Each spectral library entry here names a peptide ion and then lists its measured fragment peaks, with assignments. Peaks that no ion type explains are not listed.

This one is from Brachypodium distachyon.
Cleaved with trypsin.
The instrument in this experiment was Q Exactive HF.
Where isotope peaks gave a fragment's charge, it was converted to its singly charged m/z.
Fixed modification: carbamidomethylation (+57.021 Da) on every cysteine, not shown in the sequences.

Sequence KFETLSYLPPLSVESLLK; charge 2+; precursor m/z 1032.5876
120.081	19	F immonium
129.102	112	y1-H2O
130.087	26	y1-NH3
136.076	32	Y immonium
147.113	31	y1
260.197	35	y2
276.171	21	b2
308.196	25	int(LPP)
377.217	15	a3
378.166	14	int(FET)
405.215	33	b3
460.311	41	y4
488.246	26	b4-H2O
506.263	22	b4
589.355	24	y5
591.349	36	a5
601.336	31	b5-H2O
619.348	65	b5
623.339	43	int(PPLSVE)
678.380	11	a6
706.374	64	b6
851.424	39	b7-H2O
869.443	77	b7
954.526	46	a8
964.504	91	b8-H2O
982.525	374	b8
985.590	45	y9
1023.569	11	precursor-H2O++
1024.058	12	precursor-NH3++
1064.625	20	y10-H2O
1082.646	999	y10
1195.731	175	y11
1358.794	52	y12
1445.832	156	y13
2064.162	139	precursor
Confidence: almost certain, 99%

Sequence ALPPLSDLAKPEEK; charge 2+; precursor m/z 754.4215
129.102	112	y1-H2O
130.087	34	y1-NH3
147.112	59	y1
157.134	65	a2
183.149	30	int(LP-CO)
185.128	30	b2
199.107	15	int(PE-CO)
201.123	14	int(LS)
211.144	23	int(LP)
227.102	15	int(PE)
258.144	42	y2-H2O
276.157	42	y2
308.197	25	int(LPP)
356.146	12	int(PEE)
395.230	14	int(PPLS)
502.250	110	y4
510.254	39	int(PPLSD)
630.343	15	y5
694.373	24	b7
701.378	14	y6
814.458	21	y7
1016.517	40	y9
1129.600	19	y10
1226.658	85	y11
1305.705	67	y12-H2O
1323.716	999	y12
Confidence: almost certain, 99%

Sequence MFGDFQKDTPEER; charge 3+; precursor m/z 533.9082
120.081	942	F immonium
158.094	48	y1-NH3
175.119	300	y1
177.102	310	int(FG-CO)
205.097	245	int(FG)
235.108	54	int(DF-CO)
251.121	999	a2
263.103	59	int(DF)
276.134	156	int(FQ)
279.117	106	b2
304.161	381	y2
320.124	379	int(FGD)
433.205	44	y3
492.737	42	y8-H2O++
513.232	38	y4-NH3
530.257	464	y4
631.304	629	y5
632.794	39	y10++
652.796	57	y11-NH3++
728.318	50	y6-H2O
746.331	592	y6
874.426	556	y7
985.467	89	y8-NH3
1002.488	88	y8
1149.554	206	y9
1321.600	537	y11
1450.655	74	y12-H2O
1468.670	580	y12
Confidence: almost certain, 99%